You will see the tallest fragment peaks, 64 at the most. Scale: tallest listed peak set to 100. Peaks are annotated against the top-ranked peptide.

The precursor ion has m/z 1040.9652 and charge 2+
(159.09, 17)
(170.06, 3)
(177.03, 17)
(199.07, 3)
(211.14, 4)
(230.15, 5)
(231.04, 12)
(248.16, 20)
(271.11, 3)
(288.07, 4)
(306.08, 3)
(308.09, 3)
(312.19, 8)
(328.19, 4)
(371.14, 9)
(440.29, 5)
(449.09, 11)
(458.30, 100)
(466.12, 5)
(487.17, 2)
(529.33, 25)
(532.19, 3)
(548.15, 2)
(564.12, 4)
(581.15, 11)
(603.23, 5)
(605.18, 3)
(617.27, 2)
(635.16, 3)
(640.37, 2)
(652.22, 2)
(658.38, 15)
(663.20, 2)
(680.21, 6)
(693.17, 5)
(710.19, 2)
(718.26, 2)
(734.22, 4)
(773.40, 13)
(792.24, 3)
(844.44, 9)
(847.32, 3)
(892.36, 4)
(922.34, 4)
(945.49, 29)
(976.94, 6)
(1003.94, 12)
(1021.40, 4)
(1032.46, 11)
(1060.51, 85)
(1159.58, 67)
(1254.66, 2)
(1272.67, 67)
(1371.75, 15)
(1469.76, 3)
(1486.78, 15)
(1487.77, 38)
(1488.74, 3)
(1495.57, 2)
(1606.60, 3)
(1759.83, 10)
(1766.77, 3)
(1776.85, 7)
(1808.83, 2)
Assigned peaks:
159.09 → immonium W
211.14 → internal PL
230.15 → y2-H2O
248.16 → y2
312.19 → internal PLT
328.19 → internal DVL
440.29 → y4-H2O
458.30 → y4
529.33 → y5
640.37 → y6-H2O
658.38 → y6
710.19 → b3
773.40 → y7
844.44 → y8
922.34 → b5
945.49 → y9
1021.40 → b6
1060.51 → y10
1159.58 → y11
1254.66 → y12-H2O
1272.67 → y12
1371.75 → y13
Sequences that fit: {"WC[Glutathione]DVLVDTADEAPLTK": "90%"}
Modifications: glutathionylation on C2; Calculated monoisotopic mass: 2079.9129 Da; Precursor error: +1.4 ppm; Source protein: Fruit body lectin homologue (tap1, Q50IV4); Residues: 76-91; Residues the ladder does not order: W1-D3, P13-L14, T15-K16

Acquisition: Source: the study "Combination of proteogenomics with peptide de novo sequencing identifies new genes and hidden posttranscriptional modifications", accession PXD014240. The biological source of the sample is Sordaria macrospora. Sample conditions: strain: R19027 (wild type); genotype: wild type; genome: PRJNA391581; material: mycelium; time: 7 days; medium: BMM liquid medium; method: trypsin digestion, pH 8. Proteins were subjected to digestion with trypsin.